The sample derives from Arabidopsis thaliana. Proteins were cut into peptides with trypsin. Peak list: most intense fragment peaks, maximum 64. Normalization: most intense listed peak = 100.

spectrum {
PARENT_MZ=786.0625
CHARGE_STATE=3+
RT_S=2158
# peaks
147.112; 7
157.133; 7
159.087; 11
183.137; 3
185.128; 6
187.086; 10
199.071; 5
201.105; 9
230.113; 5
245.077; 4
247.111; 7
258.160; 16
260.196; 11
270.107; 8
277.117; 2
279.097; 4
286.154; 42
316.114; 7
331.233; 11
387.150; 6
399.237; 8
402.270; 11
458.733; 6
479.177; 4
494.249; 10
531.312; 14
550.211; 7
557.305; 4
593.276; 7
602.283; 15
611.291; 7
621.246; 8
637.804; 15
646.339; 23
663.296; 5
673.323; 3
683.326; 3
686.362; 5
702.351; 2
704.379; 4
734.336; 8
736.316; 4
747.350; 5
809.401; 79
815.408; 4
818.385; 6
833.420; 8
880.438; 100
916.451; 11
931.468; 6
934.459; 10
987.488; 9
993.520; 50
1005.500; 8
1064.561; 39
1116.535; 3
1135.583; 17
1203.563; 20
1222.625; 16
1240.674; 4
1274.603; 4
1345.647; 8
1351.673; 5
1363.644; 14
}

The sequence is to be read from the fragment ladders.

For the precursor at m/z 786.0625 in charge state 3+, the neutral mass is 2355.166 Da.

y ions: C-terminus first, starting mass water plus a proton (19.018):
y1 147.112: +128.094 = K
y2 260.196: +113.084 = L/I
y3 331.233: +71.037 = A
y4 402.270: +71.037 = A
y5 531.312: +129.042 = E
y6 646.339: +115.027 = D
y7 809.401: +163.062 = Y
y8 880.438: +71.037 = A
y9 993.520: +113.082 = L/I
y10 1064.561: +71.041 = A
y11 1135.583: +71.022 = A
y12 1222.625: +87.042 = S
y13 1351.673: +129.048 = E
Taking the last y ion from MH+ leaves 1004.50 = a gap, not read here

b series, N-terminal end first, starting from the mass of a proton (1.007):
b2 286.154: +285.147 = a gap that may be E + R, or V + W (this step gives no order)
b3 399.237: +113.083 = L/I
b5 557.305: +158.068 = a gap that may be A + S, or G + T (this step gives no order)
b6 704.379: +147.074 = F
b7 833.420: +129.041 = E
b8 934.459: +101.039 = T
b9 1005.500: +71.041 = A
b? 1363.644: +358.144 = a gap, not read here

Putting the steps together: (285.147 Da)L(158.068 Da)FETAESAALAYDEAALK. This is not a full sequence. Leu and Ile weigh the same, so both are written L.

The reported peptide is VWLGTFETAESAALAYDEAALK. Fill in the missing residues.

285.147: VW, 285.148 by calculation
158.068: GT, 158.069 by calculation
Its calculated mass is 2355.163 Da, and the precursor gives 2355.166.

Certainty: 0.99
Labelled peaks: 880.438 (y(8)) | 809.401 (y(7)) | 993.520 (y(9)) | 286.154 (b(2)) | 1064.561 (y(10)) | 646.339 (y(6)) | 1203.563 (b(11)-H2O) | 1135.583 (y(11)) | 1222.625 (y(12)) | 258.160 (a(2)) | 531.312 (y(5)) | 1363.644 (b(13)) | 916.451 (b(8)-H2O) | 402.270 (y(4)) | 331.233 (y(3)) | 260.196 (y(2)) | 934.459 (b(8)) | 987.488 (b(9)-H2O) | 1345.647 (b(13)-H2O) | 833.420 (b(7)) | 399.237 (b(3)) | 1005.500 (b(9)) | 147.112 (y(1)) | 316.114 (internal DEA) | 157.133 (internal AL-CO) | 387.150 (internal DEAA) | 185.128 (internal AL) | 818.385 (y(16)-NH3^2) | 230.113 (internal SAA) | 1351.673 (y(13)) | 686.362 (b(6)-H2O) | 557.305 (b(5)) | 279.097 (internal YD) | 815.408 (b(7)-H2O) | 245.077 (internal DE) | 479.177 (internal AYDE) | 704.379 (b(6)) | 1274.603 (b(12)-H2O) | 1116.535 (b(10)-H2O) | 277.117 (internal FE)